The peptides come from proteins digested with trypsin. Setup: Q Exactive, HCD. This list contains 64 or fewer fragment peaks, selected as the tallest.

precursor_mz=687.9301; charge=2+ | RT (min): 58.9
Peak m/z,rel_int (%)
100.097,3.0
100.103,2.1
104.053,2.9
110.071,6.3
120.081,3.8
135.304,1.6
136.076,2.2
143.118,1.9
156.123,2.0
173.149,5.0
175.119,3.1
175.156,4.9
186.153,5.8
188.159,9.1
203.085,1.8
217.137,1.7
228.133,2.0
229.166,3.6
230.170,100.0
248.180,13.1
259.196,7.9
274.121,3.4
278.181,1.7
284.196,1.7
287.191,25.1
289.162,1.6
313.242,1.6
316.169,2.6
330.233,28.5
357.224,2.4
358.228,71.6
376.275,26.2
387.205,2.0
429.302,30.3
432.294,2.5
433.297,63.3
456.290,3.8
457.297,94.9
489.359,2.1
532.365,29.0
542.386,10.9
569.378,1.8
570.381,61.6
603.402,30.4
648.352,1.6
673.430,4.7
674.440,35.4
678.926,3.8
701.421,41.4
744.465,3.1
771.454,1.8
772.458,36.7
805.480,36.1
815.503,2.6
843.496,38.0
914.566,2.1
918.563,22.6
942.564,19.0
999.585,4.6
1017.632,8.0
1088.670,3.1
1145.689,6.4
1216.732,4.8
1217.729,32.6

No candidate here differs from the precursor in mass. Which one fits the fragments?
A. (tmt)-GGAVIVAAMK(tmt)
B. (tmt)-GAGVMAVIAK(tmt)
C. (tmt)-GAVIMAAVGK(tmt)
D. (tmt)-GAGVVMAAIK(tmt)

C. Matched b and y ions per candidate: 4 for A, 6 for B, 18 for C and 7 for D.

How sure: very high
Fragment assignments: [(376.275, "y1"), (433.297, "y2"), (532.365, "y3"), (603.402, "y4"), (674.440, "y5"), (805.480, "y6"), (918.563, "y7"), (1017.632, "y8"), (1088.670, "y9"), (287.191, "b1"), (358.228, "b2"), (457.297, "b3"), (570.381, "b4"), (701.421, "b5"), (772.458, "b6"), (843.496, "b7"), (942.564, "b8"), (999.585, "b9"), (259.196, "a1"), (330.233, "a2"), (429.302, "a3"), (542.386, "a4"), (673.430, "a5"), (744.465, "a6"), (815.503, "a7"), (914.566, "a8"), (678.926, "prec-H2O 2+"), (203.085, "internal MA"), (228.133, "internal AVG"), (274.121, "internal MAA"), (284.196, "internal AVI"), (316.169, "internal IMA"), (387.205, "internal IMAA"), (104.053, "Imm-M"), (230.170, "tag ion")]